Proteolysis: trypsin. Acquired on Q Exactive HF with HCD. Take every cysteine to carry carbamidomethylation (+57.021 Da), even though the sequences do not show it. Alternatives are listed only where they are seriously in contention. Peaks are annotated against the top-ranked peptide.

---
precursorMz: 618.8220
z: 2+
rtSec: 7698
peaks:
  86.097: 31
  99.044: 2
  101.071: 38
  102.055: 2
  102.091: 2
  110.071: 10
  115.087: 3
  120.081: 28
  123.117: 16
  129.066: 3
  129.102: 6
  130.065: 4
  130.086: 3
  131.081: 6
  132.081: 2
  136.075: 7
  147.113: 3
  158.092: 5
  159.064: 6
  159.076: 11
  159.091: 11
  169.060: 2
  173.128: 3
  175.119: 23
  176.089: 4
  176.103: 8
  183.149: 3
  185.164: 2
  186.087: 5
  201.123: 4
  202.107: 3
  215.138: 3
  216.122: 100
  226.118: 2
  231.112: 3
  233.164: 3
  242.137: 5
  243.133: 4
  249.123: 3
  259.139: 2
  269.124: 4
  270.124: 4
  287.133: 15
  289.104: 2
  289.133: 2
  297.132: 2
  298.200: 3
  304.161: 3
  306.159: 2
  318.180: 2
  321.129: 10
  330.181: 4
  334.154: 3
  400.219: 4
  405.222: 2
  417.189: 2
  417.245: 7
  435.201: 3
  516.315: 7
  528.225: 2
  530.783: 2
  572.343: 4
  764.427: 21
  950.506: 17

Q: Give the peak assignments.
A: imm(Q) at 101.071; imm(L/I) at 86.097; imm(F) at 120.081; y1 at 175.119; y6 at 764.427; y7 at 950.506; b3 at 287.133; b2 at 159.076; imm(W) at 159.091; y3 at 417.245; y4 at 516.315; a2 at 131.081; y1-NH3 at 158.092; y3-NH3 at 400.219; b3-H2O at 269.124; y2 at 304.161; int(WFT) at 435.201; int(WFT-H2O) at 417.189; y8-H2O 2+ at 530.783; a3 at 259.139; imm(E) at 102.055

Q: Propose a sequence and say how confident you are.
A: TGQWFTVLER
Reliability: 99%

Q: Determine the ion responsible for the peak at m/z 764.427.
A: mz=764.427; ion=y6; description=the last 6 residues (FTVLER), charge 1+